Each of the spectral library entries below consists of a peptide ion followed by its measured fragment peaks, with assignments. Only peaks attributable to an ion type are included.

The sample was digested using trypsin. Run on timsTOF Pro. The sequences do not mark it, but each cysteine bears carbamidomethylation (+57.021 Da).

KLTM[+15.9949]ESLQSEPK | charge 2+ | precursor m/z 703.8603
• 244.163 → 16 (y2)
• 343.230 → 17 (b3)
• 460.239 → 27 (y4)
• 588.302 → 22 (y5)
• 630.820 → 14 (b11++)
• 706.336 → 15 (b6)
• 788.407 → 31 (y7)
• 917.450 → 40 (y8)
• 1016.521 → 14 (b9-H2O)
• 1099.560 → 25 (b10-CH4SO)
• 1163.564 → 24 (b10)
• 1165.542 → 100 (y10)
Estimated probability: 99%

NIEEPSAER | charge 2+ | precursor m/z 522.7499
• 339.164 → 2 (b3-H2O)
• 357.175 → 4 (b3)
• 375.195 → 2 (y3)
• 385.170 → 3 (int EPSA)
• 444.220 → 2 (y4-H2O)
• 462.227 → 7 (y4)
• 541.271 → 3 (y5-H2O)
• 542.254 → 12 (y5-NH3)
• 559.279 → 83 (y5)
• 688.323 → 37 (y6)
• 799.351 → 19 (y7-H2O)
• 817.364 → 100 (y7)
Estimated probability: 99%

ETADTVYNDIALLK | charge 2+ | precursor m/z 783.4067
• 270.106 → 4 (int TAD-H2O)
• 284.121 → 5 (b3-H2O)
• 288.116 → 5 (int TAD)
• 373.276 → 5 (y3)
• 393.139 → 6 (int YND)
• 399.148 → 6 (b4-H2O)
• 414.197 → 8 (int NDIA)
• 417.158 → 4 (b4)
• 444.314 → 15 (y4)
• 500.195 → 28 (b5-H2O)
• 518.206 → 14 (b5)
• 557.398 → 10 (y5)
• 599.264 → 14 (b6-H2O)
• 617.275 → 6 (b6)
• 672.426 → 13 (y6)
• 786.468 → 39 (y7)
• 949.531 → 100 (y8)
• 1048.599 → 29 (y9)
• 1149.636 → 20 (y10)
• 1246.666 → 4 (y11-H2O)
• 1264.677 → 11 (y11)
• 1335.708 → 12 (y12)
Estimated probability: 99%